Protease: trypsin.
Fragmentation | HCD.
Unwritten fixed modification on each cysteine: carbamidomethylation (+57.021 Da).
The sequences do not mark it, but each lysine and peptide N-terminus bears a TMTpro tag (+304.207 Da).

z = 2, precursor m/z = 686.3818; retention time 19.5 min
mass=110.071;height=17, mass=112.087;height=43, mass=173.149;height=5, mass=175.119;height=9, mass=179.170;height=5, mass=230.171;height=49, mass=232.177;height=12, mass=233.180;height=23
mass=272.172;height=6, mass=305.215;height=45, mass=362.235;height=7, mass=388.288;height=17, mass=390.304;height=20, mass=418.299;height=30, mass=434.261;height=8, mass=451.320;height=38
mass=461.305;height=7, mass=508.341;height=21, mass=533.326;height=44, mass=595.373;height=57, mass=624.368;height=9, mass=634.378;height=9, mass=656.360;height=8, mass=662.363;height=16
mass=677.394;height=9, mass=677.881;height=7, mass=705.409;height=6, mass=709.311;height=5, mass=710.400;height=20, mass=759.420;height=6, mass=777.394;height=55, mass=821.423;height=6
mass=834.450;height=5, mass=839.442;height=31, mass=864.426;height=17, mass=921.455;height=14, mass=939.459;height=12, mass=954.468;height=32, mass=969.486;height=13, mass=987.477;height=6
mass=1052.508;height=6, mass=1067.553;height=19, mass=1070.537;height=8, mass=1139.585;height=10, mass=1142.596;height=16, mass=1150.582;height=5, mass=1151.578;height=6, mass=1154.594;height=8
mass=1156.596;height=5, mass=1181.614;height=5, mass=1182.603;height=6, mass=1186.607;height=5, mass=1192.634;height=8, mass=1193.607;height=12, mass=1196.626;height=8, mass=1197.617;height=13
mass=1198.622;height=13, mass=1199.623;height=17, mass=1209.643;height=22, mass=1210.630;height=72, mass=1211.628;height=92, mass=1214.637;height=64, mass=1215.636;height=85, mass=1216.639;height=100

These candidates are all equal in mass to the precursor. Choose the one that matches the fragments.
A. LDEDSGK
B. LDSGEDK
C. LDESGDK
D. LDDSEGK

Pick A, LDEDSGK. Ion types: b and y; matched: 12 for A, 6 for B, 8 for C and 8 for D.

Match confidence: 0.99
Peak annotations: 451.320 [y1], 508.341 [y2], 595.373 [y3], 710.400 [y4], 839.442 [y5], 954.468 [y6], 418.299 [b1], 533.326 [b2], 662.363 [b3], 777.394 [b4], 864.426 [b5], 921.455 [b6], 390.304 [a1], 634.378 [a3], 305.215 [cleaved tag]